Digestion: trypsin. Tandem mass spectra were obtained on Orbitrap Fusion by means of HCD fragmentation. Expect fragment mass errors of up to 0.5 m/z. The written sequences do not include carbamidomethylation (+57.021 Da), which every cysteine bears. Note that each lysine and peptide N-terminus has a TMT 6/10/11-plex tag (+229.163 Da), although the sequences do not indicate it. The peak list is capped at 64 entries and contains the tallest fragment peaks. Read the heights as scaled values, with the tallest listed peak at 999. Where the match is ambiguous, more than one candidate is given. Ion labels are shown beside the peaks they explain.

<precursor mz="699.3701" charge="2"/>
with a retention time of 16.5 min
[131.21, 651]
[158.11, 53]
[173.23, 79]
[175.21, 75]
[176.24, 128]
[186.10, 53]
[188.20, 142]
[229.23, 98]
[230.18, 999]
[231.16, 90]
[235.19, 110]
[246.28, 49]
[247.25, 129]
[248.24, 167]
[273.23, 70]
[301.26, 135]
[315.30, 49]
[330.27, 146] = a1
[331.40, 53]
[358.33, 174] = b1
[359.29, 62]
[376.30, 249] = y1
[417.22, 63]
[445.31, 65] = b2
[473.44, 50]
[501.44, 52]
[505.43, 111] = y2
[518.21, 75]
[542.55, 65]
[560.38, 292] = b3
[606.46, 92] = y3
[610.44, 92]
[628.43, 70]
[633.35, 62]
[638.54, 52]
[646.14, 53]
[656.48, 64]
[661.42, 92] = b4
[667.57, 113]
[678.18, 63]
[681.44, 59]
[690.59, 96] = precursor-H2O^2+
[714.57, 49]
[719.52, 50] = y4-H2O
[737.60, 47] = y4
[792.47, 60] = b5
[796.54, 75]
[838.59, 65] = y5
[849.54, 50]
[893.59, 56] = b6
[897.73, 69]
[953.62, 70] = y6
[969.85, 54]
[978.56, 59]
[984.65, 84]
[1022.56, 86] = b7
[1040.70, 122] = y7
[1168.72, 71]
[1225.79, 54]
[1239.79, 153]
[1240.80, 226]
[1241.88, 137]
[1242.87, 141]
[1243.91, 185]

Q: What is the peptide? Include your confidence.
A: QSDTMTEK, secure, 99%

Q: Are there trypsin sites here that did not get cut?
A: No, none.

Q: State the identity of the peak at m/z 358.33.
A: The signal at m/z 358.33 corresponds to b1, namely the first residue (Q), charge 1+.